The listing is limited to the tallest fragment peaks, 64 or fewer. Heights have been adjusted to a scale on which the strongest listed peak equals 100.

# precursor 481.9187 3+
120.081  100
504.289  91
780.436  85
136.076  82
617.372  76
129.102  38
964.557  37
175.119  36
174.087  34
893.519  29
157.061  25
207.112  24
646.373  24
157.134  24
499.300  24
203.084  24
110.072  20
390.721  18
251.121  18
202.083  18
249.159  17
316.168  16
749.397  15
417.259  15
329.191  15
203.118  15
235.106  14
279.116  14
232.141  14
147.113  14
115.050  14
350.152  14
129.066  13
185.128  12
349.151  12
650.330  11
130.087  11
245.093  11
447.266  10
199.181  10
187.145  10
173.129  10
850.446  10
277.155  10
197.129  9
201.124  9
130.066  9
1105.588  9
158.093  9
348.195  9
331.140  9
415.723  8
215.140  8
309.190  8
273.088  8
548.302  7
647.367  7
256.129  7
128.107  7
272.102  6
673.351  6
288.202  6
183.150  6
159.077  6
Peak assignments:
- 120.081: immonium F
- 136.076: immonium Y
- 157.134: internal-AL-CO
- 158.093: y1-NH3
- 173.129: internal-LS-CO
- 174.087: a2
- 175.119: y1
- 185.128: internal-AL
- 201.124: internal-LS
- 202.083: b2
- 203.084: internal-MA
- 207.112: internal-SF-CO
- 232.141: y2
- 235.106: internal-SF
- 249.159: internal-LY-CO
- 251.121: internal-FM-CO
- 277.155: internal-LY
- 279.116: internal-FM
- 309.190: y5 2+
- 316.168: internal-MAL
- 331.140: b3-H2O
- 348.195: internal-ALY
- 349.151: b3
- 350.152: internal-FMA
- 390.721: y6 2+
- 417.259: y3
- 447.266: y7 2+
- 504.289: y4
- 548.302: y9 2+
- 617.372: y5
- 780.436: y6
- 893.519: y7
- 964.557: y8
Hits:
- NSFMALYLSK[Carbamidomethyl]GR [0.90]
Elemental formula: C64H102N18O18S
Calculated monoisotopic mass: 1442.7340 Da
Precursor mass error: +0.2 ppm
Explained intensity: 70%
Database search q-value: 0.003
Protein match: Laminin subunit alpha-3 (LAMA3, Q16787)
Species: Homo sapiens
Precursor neutral mass: 1442.734 Da
Order taken from the database: N1-S2

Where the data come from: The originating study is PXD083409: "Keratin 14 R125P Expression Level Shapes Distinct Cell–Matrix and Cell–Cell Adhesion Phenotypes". The biological material was derived from Homo sapiens. Proteolytic enzyme: trypsin. Instrument of acquisition: Q Exactive HF.